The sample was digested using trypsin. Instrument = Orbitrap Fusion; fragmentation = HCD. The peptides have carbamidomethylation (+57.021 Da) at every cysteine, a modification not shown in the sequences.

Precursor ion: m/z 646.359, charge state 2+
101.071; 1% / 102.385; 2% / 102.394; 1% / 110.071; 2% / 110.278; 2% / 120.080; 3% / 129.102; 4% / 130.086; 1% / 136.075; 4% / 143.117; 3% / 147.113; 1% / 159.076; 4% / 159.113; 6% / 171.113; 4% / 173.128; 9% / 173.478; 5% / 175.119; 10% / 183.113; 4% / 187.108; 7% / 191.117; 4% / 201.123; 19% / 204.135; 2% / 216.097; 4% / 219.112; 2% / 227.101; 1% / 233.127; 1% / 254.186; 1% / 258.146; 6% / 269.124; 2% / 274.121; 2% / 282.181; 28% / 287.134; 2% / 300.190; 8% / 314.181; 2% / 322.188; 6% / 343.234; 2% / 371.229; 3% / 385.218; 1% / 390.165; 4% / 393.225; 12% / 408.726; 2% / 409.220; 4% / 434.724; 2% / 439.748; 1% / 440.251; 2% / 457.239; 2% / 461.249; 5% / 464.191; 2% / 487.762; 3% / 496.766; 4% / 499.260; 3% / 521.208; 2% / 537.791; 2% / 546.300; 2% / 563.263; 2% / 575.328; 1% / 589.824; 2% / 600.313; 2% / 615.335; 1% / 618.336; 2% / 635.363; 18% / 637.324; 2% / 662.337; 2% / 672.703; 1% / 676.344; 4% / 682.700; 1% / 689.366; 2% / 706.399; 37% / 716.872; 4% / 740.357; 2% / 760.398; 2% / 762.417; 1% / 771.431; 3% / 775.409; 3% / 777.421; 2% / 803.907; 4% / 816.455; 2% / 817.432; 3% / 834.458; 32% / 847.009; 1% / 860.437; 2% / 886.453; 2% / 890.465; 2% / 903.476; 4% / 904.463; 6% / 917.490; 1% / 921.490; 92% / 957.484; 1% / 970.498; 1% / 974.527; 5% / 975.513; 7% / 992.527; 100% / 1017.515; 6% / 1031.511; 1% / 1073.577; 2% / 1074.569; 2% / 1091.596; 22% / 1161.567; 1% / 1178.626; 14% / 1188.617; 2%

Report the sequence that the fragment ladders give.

At charge 2+, a precursor m/z of 646.359 gives a neutral mass of 1290.703 Da.

y series | from C-terminus | start H2O + H+ (19.018):
y1 175.119: +156.101 = R
y2 322.188: +147.069 = F
y3 393.225: +71.037 = A
y? 635.363: +242.138 = a mass that would fit E + L/I, or K + N
y? 706.399: +71.036 = A
y? 834.458: +128.059 = Q
y? 921.490: +87.032 = S
y? 992.527: +71.037 = A
y? 1091.596: +99.069 = V
y? 1178.626: +87.030 = S
Taking the last y ion from MH+ leaves 113.08 = L/I

Series: b; read from: N-terminus; start: a proton (1.007):
b2 201.123: +200.116 = a mass that would fit L/I + S, or T + V
b3 300.190: +99.067 = V
b4 371.229: +71.039 = A

Partial sequence: LSVASQA(242.138 Da)AFR. Each L may be isoleucine.

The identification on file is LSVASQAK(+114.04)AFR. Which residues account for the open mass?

The gap of 242.138 is K(+114.04), calculated 242.138.
Its calculated mass is 1290.704 Da, and the precursor gives 1290.703.

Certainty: secure, 99%
Peak annotations: y1 at 175.119; y2 at 322.188; y3 at 393.225; y4 at 635.363; y5 at 706.399; y6 at 834.458; y7 at 921.490; y7²⁺ at 461.249; y8 at 992.527; y8²⁺ at 496.766; y9 at 1091.596; y9²⁺ at 546.300; y10 at 1178.626; b2 at 201.123; b3 at 300.190; b4 at 371.229; y4-NH3 at 618.336; y5-NH3 at 689.366; y6-NH3 at 817.432; y6-NH3²⁺ at 409.220; y7-H2O at 903.476; y7-NH3 at 904.463; y8-H2O²⁺ at 487.762; y9-H2O at 1073.577; y9-NH3 at 1074.569; y9-NH3²⁺ at 537.791; b2-H2O at 183.113; b3-H2O at 282.181; b5-H2O at 440.251; a2 at 173.128; a4 at 343.234; internal VA-CO at 143.117; internal AS at 159.076; internal SV-CO at 159.113; internal VA at 171.113; internal SV at 187.108; internal AF-CO at 191.117; internal SQ at 216.097; internal AF at 219.112; internal SVA at 258.146; internal ASQ-H2O at 269.124; internal ASQ at 287.134; internal AK(+114.04) at 314.181; internal AK(+114.04)A at 385.218; immonium Q at 101.071; immonium F at 120.080